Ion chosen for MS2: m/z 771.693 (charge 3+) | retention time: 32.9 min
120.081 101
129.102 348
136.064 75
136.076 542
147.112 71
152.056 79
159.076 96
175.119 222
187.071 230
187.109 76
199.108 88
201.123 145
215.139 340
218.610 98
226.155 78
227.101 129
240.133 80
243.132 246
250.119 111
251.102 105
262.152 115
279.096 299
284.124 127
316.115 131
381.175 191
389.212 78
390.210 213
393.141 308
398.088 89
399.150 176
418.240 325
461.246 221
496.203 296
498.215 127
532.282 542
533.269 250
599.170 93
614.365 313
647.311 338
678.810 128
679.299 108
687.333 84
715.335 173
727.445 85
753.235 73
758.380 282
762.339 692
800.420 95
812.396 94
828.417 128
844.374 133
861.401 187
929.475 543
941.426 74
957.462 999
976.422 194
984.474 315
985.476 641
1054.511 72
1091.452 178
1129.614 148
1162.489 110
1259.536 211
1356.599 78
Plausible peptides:
  IEEATRGAEPPADDVDDAAGASR 99%
Modifications: none
Monoisotopic mass: 2312.0517 Da
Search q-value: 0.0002
Source protein: Small glutamine-rich tetratricopeptide repeat-containing protein 2 (ALT_8260, A0AAN5YHK8)
Ions assigned:
159.076: internal AS
175.119: y1
187.071: internal AD
199.108: internal EP-CO
215.139: a2
227.101: internal EP
243.132: b2
262.152: y2
284.124: internal PAD
381.175: internal PPAD
390.210: y4
399.150: internal PADD
461.246: y5
496.203: internal PPADD
498.215: internal PADDV
532.282: y6
647.311: y7
678.810: y14++
762.339: y8
800.420: a8
828.417: b8
844.374: y9-NH3
861.401: y9
957.462: b9
976.422: y10
1054.511: b10
1091.452: y11
1162.489: y12
1259.536: y13
1356.599: y14

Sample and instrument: Trypsin shaving of the conidial surface of four Aspergillus species (A. fumigatus, A. fischeri, A. oerlinghausenensis, A. lentulus) in resting and swollen (4 h germinated) conidia. The aim is to find surface proteins unique to A. fumigatus. Three biological replicates per species. Conditions of this sample: material: conidial surface peptides (trypsin shaving); medium: potato dextrose agar. Protease: trypsin. Instrument for these spectra: Q Exactive HF.